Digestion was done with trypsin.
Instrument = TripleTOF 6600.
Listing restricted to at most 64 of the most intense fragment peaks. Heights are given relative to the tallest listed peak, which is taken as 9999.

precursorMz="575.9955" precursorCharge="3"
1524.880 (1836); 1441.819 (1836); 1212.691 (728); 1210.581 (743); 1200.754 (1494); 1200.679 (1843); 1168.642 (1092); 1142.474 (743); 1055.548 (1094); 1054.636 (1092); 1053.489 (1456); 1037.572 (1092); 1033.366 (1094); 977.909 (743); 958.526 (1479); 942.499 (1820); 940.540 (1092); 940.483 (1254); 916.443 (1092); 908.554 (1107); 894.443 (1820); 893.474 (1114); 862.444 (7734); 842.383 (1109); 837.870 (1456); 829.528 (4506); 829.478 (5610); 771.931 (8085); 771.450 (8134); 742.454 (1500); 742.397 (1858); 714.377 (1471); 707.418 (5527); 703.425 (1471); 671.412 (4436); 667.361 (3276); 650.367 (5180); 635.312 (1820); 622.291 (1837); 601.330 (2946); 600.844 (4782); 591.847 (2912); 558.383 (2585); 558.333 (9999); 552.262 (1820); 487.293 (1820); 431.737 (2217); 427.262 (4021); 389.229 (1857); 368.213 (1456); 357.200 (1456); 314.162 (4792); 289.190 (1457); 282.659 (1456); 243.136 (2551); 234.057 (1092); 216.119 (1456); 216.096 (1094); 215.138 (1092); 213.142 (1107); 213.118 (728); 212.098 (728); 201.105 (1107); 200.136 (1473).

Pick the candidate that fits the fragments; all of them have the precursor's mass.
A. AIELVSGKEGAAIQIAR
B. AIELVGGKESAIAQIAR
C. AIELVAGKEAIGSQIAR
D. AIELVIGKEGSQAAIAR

Pick B, AIELVGGKESAIAQIAR. b and y ions matched: 10 for A, 14 for B, 7 for C and 6 for D.

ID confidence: 99%
Peak assignments:
558.33: y5
771.45: y15++
829.48: y8
650.37: y13++
314.16: b3
600.84: y12++
671.41: y6
427.26: b4
591.85: y12-H2O++
243.14: internal IE
1200.68: y12
1524.88: y15-NH3
487.29: y4
742.45: y7
958.53: y9
1055.55: b11
215.14: internal IE-CO
940.54: y9-H2O
1037.57: b11-H2O
1168.64: b12